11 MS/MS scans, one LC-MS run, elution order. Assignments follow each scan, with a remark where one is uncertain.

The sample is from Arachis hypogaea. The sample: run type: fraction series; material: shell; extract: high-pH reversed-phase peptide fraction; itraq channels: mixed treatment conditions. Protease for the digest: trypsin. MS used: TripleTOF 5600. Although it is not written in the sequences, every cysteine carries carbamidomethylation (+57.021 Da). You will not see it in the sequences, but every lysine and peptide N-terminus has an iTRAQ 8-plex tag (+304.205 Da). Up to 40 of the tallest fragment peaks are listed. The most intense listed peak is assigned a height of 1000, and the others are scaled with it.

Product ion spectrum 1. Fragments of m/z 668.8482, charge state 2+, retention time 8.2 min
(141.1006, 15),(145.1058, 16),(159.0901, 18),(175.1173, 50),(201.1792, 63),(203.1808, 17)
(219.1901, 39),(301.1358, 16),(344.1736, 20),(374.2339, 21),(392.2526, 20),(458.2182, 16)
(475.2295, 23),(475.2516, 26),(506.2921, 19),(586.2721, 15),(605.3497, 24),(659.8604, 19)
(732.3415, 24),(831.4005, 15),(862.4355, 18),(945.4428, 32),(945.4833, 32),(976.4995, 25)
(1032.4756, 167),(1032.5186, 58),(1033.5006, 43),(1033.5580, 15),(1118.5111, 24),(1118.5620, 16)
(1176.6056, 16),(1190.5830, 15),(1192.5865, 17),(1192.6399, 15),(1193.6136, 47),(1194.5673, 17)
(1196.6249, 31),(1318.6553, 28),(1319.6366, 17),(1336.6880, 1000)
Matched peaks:
y1 175.1173
y3 475.2295
y5 732.3415
y6 831.4005
y7 945.4428
b2 506.2921
b3 605.3497
b5 862.4355
b6 976.4995
y2-17 344.1736
y3-17 458.2182
y4-18 586.2721
W immonium 159.0901
Top hit: SNVQENWR
P(correct): 90%
Precursor mass error: -1.5 ppm; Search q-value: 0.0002

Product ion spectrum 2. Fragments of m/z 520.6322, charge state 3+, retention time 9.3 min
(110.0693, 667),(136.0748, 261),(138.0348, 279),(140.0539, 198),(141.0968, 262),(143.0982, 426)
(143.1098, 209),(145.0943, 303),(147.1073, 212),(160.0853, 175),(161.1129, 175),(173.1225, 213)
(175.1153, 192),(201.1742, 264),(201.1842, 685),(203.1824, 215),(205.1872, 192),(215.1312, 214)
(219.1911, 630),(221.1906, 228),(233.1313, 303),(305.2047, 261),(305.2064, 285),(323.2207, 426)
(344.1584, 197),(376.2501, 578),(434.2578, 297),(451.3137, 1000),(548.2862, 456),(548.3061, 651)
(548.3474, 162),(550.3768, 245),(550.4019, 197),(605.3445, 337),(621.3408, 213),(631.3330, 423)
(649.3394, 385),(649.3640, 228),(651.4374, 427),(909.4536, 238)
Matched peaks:
y1 451.3137
y2 550.3768
y3 651.4374
b1 376.2501
b3 548.3061
b4 649.3394
b6 909.4536
b4-18 631.3330
a4 621.3408
Y immonium 136.0748
Top hit: AGDTPYTVK
P(correct): 99%
Precursor mass error: -4.4 ppm; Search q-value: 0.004

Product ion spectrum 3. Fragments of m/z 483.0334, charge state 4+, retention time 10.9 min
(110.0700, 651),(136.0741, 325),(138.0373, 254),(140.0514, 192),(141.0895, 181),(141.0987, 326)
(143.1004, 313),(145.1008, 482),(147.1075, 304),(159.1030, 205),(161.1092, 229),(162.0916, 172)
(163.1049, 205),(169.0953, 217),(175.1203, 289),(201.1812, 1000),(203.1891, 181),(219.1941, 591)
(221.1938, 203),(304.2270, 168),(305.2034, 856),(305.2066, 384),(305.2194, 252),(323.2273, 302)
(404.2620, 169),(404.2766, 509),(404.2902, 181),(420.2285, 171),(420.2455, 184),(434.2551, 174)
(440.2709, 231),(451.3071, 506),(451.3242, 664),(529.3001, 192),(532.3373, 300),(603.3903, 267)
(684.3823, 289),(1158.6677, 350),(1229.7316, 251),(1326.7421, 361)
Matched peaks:
y1 175.1203
y10^2 529.3001
y11 1158.6677
y13 1326.7421
b1 404.2766
b2 532.3373
y6-17 684.3823
Top hit: VQAPATGVTVSVRPSR
P(correct): 90%
Precursor mass error: -3.4 ppm; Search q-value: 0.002

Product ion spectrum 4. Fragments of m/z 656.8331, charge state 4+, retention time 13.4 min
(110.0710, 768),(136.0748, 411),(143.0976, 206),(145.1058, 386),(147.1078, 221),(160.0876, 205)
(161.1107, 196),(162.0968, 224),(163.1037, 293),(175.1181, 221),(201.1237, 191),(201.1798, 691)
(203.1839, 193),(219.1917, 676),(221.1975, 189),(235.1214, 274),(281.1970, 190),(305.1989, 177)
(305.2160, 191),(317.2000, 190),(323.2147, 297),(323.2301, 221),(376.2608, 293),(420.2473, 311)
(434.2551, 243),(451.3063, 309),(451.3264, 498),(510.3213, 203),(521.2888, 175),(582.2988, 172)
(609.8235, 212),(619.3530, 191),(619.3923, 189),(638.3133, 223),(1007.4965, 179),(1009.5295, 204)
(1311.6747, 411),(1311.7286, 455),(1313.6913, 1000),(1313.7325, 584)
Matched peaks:
y1 175.1181
y5 638.3133
b9^2 609.8235
b10-18 1313.7325
H immonium 110.0710
Y immonium 136.0748
Top hit: ASGVPHEVHIYPGNSHAFMNR
P(correct): 60%
Alternatives: something unlisted, 40%

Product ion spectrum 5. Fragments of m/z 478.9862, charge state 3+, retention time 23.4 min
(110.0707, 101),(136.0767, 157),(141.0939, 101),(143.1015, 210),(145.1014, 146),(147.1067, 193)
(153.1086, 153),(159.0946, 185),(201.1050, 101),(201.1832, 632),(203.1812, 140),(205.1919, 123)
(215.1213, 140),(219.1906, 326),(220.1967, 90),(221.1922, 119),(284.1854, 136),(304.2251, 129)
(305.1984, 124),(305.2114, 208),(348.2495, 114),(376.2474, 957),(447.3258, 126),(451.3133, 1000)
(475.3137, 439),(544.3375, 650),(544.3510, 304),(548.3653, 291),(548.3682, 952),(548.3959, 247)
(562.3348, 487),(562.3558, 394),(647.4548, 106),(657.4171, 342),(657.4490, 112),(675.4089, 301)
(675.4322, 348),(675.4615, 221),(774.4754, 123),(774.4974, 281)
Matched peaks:
y1 451.3133
y2 548.3682
b1 376.2474
b2 475.3137
b3 562.3558
b4 675.4322
b5 774.4974
b3-18 544.3375
b4-18 657.4171
a1 348.2495
a2 447.3258
intact tag 305.2114
Top hit: AVSLVLPK
P(correct): 99%
Precursor mass error: -4.4 ppm; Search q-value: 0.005

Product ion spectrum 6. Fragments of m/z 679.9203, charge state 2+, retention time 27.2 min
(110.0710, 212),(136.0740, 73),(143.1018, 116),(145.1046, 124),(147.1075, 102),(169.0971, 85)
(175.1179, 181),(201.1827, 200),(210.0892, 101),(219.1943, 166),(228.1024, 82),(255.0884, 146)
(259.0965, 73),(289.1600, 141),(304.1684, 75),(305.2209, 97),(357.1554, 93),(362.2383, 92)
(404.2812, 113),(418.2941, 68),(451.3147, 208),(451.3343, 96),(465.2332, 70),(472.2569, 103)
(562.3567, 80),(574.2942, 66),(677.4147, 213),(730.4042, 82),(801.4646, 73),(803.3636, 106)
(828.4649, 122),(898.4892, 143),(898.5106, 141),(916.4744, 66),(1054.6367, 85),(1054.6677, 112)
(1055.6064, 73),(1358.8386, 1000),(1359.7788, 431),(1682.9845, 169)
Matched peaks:
y1 175.1179
y4 472.2569
b1 362.2383
b3 562.3567
precursor 1358.8386
Top hit: GLSILVPAER
P(correct): 90%
Precursor mass error: +1.8 ppm; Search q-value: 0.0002

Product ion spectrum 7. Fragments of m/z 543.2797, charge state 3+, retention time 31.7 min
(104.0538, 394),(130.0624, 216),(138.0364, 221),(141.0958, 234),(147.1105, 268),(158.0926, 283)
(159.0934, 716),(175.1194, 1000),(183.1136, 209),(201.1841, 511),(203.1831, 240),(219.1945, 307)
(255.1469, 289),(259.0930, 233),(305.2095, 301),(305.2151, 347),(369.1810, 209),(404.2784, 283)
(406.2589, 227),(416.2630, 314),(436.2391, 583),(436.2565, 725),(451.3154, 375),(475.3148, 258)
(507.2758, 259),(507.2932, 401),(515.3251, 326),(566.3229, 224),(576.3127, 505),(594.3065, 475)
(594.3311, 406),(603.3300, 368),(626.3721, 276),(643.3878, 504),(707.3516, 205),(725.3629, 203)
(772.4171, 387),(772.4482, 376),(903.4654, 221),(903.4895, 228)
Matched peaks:
y1 175.1194
y3 416.2630
y4 515.3251
y5 643.3878
y6 772.4171
y7 903.4654
b1 436.2565
b2 507.2932
b3 594.3311
b4 725.3629
y1-17 158.0926
y5-17 626.3721
b3-18 576.3127
b4-18 707.3516
a3 566.3229
M immonium 104.0538
intact tag 305.2151
Top hit: MASMMEQVQIR
P(correct): 99%
Precursor mass error: -1.6 ppm; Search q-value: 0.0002

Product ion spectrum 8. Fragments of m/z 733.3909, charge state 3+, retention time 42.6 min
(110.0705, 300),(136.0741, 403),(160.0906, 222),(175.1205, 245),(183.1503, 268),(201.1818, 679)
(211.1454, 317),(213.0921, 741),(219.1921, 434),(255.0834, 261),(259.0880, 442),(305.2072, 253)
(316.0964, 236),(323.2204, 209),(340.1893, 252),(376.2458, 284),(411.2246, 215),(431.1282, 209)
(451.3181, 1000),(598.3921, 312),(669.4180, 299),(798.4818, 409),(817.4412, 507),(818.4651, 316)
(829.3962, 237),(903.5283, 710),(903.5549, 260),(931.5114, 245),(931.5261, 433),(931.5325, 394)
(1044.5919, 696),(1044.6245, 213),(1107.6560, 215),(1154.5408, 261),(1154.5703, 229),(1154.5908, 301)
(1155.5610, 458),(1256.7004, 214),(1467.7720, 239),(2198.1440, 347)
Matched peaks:
y1 175.1205
y7 829.3962
y10 1154.5408
b5 818.4651
b6 931.5261
b7 1044.6245
b9 1256.7004
Top hit: RNDAGLLPDLASFDSFR
P(correct): 90%
Precursor mass error: +3.4 ppm; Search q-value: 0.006

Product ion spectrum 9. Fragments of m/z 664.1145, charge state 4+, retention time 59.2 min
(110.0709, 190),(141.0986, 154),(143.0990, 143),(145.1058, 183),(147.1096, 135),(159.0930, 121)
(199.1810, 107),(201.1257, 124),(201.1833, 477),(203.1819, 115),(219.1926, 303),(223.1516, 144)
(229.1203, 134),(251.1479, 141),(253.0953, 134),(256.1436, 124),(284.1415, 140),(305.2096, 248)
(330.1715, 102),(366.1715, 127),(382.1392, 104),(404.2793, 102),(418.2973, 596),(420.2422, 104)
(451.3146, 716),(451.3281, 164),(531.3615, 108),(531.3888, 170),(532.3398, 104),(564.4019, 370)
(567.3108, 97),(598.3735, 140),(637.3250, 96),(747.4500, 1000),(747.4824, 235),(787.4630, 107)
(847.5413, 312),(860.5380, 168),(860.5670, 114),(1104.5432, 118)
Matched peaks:
y1 451.3146
b1 418.2973
b2 531.3888
b4 747.4500
b5 860.5380
H immonium 110.0709
intact tag 305.2096
Top hit: ILTDILGLEDHLGDMDFK
P(correct): 90%
Precursor mass error: -0.2 ppm; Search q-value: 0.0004

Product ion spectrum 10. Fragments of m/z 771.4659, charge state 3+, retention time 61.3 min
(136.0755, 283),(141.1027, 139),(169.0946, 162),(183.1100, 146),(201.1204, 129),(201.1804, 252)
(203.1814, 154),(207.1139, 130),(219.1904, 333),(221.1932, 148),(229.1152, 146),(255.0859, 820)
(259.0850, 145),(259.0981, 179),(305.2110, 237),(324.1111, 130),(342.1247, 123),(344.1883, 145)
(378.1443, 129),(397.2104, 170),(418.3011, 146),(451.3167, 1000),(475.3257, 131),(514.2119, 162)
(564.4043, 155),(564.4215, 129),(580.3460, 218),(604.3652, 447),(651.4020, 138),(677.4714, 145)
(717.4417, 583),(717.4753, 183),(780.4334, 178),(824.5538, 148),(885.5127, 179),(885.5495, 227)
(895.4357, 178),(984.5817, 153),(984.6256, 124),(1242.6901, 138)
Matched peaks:
y2 564.4043
y4 824.5538
b1 418.3011
b2 475.3257
b3 604.3652
b4 717.4417
b6 885.5495
b7 984.6256
b9 1242.6901
internal GEIP 397.2104
Top hit: IGEIPAVEEFVFLKL
P(correct): 99%
Precursor mass error: +4.6 ppm; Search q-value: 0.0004

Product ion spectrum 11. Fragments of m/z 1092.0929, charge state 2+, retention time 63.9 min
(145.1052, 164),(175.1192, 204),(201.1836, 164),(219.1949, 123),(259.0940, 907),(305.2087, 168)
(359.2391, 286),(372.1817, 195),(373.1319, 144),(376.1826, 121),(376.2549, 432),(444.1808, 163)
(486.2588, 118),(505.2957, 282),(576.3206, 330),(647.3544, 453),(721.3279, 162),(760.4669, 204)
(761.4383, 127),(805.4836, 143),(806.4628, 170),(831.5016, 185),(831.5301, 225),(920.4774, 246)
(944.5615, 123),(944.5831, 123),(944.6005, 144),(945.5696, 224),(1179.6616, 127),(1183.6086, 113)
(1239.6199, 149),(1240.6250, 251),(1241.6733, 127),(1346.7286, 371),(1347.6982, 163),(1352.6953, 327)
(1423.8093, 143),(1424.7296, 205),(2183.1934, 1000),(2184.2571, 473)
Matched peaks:
y1 175.1192
y3 359.2391
y8 920.4774
y11 1239.6199
y12 1352.6953
b1 376.2549
b2 505.2957
b3 576.3206
b4 647.3544
b6 831.5016
b7 944.5615
Top hit: AEAAIAIGFDDFIADALR
P(correct): 99%
Precursor mass error: +6.2 ppm; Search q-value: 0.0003